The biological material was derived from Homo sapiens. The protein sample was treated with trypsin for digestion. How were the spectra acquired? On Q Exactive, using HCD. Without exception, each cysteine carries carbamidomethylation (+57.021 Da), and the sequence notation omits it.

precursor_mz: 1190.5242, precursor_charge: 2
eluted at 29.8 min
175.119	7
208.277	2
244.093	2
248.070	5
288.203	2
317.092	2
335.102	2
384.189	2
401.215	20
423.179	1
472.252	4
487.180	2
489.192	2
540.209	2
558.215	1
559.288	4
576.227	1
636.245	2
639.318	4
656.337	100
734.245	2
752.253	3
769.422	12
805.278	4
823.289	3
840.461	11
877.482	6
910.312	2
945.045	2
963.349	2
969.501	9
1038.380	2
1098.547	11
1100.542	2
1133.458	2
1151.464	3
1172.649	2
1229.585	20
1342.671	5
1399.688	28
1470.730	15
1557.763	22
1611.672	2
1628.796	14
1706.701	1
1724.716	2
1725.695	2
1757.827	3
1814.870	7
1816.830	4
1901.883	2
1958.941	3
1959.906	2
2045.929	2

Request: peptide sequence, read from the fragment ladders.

Converting the precursor at m/z 1190.5242 (2+) to neutral mass gives 2379.034 Da.

y ions read from the C-terminal end; the starting point is water plus a proton (19.018):
y1 175.119: +156.101 = R
y3 401.215: +226.096 = a gap that may be E + P (this step gives no order)
y4 472.252: +71.037 = A
y5 559.288: +87.036 = S
y6 656.337: +97.049 = P
y7 769.422: +113.085 = L/I
y8 840.461: +71.039 = A
y9 969.501: +129.040 = E
y10 1098.547: +129.046 = E
y11 1229.585: +131.038 = M
y12 1342.671: +113.086 = L/I
y13 1399.688: +57.017 = G
y14 1470.730: +71.042 = A
y15 1557.763: +87.033 = S
y16 1628.796: +71.033 = A
y17 1757.827: +129.031 = E
y19 1901.883: +144.056 = a gap that may be G + S (this step gives no order)
y21 2045.929: +144.046 = a gap that may be G + S (this step gives no order)
MH+ exceeds the last y ion by 334.11, corresponding to residues not identified by this step

b ladder, read from the N-terminal end, beginning with a proton (1.007):
b2 248.070: +247.063 = a gap that may be C(+57.02) + S (this step gives no order)
b3 335.102: +87.032 = S
b 752.253: +417.151 = residues not identified by this step
b 823.289: +71.036 = A
b 1038.380: +215.091 = a gap that may be N + T, or Q + S (this step gives no order)
b 1151.464: +113.084 = L/I
b 1724.716: +573.252 = residues not identified by this step

These steps get as far as {247.063}S{144.046}{144.056}EASAGLMEEALPSA{226.096}R, leaving the gaps open. Read L as L or I.

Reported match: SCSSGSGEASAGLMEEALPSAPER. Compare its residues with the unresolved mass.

- SC[+57.0215]: calculated 247.063, observed 247.063
- SG: calculated 144.053, observed 144.046
- SG: calculated 144.053, observed 144.056
- PE: calculated 226.095, observed 226.096
Its calculated mass is 2379.032 Da, and the precursor gives 2379.034.

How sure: confident, 99%
Annotated peaks:
  175.119 y1
  248.070 b2
  317.092 b3-18
  335.102 b3
  384.189 y3-17
  401.215 y3
  472.252 y4
  559.288 y5
  656.337 y6
  734.245 b8-18
  752.253 b8
  769.422 y7
  805.278 b9-18
  823.289 b9
  840.461 y8
  963.349 b11-18
  969.501 y9
  1038.380 b12
  1098.547 y10
  1133.458 b13-18
  1151.464 b13
  1229.585 y11
  1342.671 y12
  1399.688 y13
  1470.730 y14
  1557.763 y15
  1628.796 y16
  1706.701 b18-18
  1724.716 b18
  1757.827 y17
  1814.870 y18
  1901.883 y19
  2045.929 y21